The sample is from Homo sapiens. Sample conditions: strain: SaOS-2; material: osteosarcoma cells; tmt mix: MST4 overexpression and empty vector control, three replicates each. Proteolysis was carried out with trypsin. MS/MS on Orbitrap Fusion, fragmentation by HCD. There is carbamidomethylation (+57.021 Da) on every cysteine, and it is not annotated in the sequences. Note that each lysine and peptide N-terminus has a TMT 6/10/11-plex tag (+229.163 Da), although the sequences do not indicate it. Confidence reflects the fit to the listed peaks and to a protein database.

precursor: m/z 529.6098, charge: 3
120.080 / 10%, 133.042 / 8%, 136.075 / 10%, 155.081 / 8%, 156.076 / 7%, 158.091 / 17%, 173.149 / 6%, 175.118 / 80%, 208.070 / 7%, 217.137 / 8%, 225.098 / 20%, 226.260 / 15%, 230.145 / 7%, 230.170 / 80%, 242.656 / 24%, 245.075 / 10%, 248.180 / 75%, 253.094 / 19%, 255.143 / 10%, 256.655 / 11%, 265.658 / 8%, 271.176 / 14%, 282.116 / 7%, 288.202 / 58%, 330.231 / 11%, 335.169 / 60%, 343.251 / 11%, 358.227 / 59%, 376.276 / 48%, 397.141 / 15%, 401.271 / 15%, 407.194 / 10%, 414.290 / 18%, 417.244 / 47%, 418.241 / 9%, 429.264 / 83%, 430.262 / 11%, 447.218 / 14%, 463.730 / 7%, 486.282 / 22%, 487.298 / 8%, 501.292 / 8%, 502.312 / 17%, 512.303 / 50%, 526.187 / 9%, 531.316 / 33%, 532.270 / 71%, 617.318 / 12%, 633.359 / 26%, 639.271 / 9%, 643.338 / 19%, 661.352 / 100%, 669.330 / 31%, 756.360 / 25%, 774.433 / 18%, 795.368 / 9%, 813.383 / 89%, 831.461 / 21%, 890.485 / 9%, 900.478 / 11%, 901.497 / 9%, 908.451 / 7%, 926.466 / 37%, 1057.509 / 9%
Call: QATMLGSHDELR
Certainty: very high
Calculated mass: 1585.8085 Da
Precursor error: -0.6 ppm
Matched intensity: 71%
Bond coverage: 11 of 11
Ions assigned: 158.091: y1-NH3 | 175.118: y1 | 225.098: int SH | 230.170: cleaved tag | 245.075: int DE | 253.094: int HD | 271.176: y2-NH3 | 282.116: int GSH | 288.202: y2 | 330.231: a1 | 335.169: y5^2+ | 358.227: b1 | 401.271: a2 | 407.194: y7^2+ | 417.244: y3 | 429.264: b2 | 502.312: a3 | 512.303: b3-H2O | 532.270: y4 | 633.359: a4 | 643.338: b4-H2O | 661.352: b4 | 669.330: y5 | 756.360: y6 | 774.433: b5 | 795.368: y7-H2O | 813.383: y7 | 831.461: b6 | 900.478: b7-H2O | 908.451: y8-H2O | 926.466: y8 | 1057.509: y9